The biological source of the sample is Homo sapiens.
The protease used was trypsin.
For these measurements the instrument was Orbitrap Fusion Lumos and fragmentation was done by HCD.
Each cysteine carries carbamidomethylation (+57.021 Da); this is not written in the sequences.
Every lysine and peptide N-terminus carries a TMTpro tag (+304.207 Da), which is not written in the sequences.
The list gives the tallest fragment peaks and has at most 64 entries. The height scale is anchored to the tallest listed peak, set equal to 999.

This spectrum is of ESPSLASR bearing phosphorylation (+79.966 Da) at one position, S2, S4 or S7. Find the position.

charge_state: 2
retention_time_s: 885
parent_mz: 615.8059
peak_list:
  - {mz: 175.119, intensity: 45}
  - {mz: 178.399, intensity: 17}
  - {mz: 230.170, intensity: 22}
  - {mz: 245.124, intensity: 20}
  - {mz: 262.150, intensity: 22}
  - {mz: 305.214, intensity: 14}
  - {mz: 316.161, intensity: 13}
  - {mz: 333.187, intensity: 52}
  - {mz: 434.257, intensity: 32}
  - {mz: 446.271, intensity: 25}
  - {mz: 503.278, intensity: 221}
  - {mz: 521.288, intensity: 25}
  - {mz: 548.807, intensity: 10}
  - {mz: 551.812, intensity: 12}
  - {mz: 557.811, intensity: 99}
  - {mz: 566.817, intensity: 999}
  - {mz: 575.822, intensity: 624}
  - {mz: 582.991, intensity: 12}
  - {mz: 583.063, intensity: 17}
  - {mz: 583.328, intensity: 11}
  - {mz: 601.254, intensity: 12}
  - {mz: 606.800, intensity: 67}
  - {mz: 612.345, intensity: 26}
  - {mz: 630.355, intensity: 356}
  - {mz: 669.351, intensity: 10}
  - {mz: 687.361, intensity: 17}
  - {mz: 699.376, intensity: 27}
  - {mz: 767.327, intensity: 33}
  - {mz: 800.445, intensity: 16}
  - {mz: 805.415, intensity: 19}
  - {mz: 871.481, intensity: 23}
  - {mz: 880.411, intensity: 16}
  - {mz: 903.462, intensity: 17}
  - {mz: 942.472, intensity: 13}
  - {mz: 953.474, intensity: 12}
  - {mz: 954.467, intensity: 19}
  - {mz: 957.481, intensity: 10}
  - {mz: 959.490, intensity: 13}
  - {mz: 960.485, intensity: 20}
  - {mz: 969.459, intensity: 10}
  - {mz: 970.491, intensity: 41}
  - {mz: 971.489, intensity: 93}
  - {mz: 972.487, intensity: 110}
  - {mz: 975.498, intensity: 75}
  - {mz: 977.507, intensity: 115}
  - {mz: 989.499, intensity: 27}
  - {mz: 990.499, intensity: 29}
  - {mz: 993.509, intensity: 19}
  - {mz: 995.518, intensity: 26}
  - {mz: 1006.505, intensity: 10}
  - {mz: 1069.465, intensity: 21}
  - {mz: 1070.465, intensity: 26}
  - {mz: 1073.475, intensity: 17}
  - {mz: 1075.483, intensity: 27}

The observation of b2 at 601.254 and y6 at 630.355 is consistent with S2 and inconsistent with S4. Looking at y3 at 333.187, y4 at 446.271 and y6 at 630.355, the match is with S2, not with S7. The residue carrying it is S2: ES[Phospho]PSLASR.

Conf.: 99%
Fragment assignments:
175.12	y1
245.12	y2-NH3
262.15	y2
305.21	intact tag
316.16	y3-NH3
333.19	y3
434.26	b1
446.27	y4
503.28	b2-H3PO4
566.82	parent-H3PO4++
601.25	b2
606.80	parent-H2O++
612.35	y6-H2O
630.36	y6
687.36	b4-H3PO4
699.38	y7-H3PO4
767.33	b4-H2O
800.45	b5-H3PO4
871.48	b6-H3PO4
880.41	b5-H2O
969.46	b6